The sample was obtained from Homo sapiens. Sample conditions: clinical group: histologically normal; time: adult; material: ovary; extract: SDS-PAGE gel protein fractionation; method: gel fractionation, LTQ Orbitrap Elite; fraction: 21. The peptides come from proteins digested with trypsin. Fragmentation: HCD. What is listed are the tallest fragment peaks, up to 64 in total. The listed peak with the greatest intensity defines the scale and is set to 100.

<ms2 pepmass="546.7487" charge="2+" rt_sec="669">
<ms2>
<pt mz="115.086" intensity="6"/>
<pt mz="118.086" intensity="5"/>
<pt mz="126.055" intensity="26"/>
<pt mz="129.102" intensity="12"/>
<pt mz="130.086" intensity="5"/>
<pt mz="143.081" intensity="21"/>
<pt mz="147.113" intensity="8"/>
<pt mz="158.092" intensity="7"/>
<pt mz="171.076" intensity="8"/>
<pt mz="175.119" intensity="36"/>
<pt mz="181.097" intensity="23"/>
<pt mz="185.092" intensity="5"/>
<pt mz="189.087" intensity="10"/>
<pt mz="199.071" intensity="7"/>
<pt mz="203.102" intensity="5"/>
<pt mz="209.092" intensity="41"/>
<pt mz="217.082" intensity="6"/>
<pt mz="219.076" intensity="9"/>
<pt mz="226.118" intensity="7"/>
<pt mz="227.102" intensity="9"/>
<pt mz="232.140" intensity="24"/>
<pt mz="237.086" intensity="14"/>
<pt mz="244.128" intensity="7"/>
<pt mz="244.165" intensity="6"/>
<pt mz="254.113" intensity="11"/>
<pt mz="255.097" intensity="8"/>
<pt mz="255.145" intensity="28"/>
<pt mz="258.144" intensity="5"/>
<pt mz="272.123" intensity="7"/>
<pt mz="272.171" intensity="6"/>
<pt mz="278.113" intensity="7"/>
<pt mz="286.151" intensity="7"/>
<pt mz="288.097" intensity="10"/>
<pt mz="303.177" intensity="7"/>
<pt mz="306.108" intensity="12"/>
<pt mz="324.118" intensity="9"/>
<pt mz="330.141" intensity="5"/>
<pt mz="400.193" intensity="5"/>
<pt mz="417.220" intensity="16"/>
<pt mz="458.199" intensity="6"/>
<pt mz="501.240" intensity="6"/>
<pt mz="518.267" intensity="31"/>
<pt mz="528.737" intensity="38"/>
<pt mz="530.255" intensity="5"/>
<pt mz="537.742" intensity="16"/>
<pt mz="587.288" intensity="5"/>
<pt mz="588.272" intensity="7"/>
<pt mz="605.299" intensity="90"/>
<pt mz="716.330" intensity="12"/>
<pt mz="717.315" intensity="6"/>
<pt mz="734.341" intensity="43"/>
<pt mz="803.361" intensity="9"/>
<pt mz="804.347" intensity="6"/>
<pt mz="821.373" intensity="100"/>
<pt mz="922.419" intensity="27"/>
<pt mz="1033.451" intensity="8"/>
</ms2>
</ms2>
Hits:
1. (ac)-QTSESTNQR [firm]
Elemental formula: C41H69N15O20; Calculated monoisotopic mass: 1091.4843 Da; Bond coverage: 8 of 8; From protein: Transmembrane emp24 domain-containing protein 9 (TMED9, Q9BVK6); Residues the ladder does not order: none
Peak identities:
- a_1, 143.08
- y_1-NH3, 158.09
- b_1, 171.08
- y_1, 175.12
- int TS, 189.09
- int SE-H2O, 199.07
- int SE, 217.08
- a_2, 244.13
- b_2-H2O, 254.11
- b_2-NH3, 255.10
- b_2, 272.12
- y_2-NH3, 286.15
- y_2, 303.18
- y_3-NH3, 400.19
- y_3, 417.22
- y_4-NH3, 501.24
- y_4, 518.27
- parent-H2O++, 537.74
- y_5-H2O, 587.29
- y_5-NH3, 588.27
- y_5, 605.30
- y_6-H2O, 716.33
- y_6-NH3, 717.32
- y_6, 734.34
- y_7-H2O, 803.36
- y_7-NH3, 804.35
- y_7, 821.37
- y_8, 922.42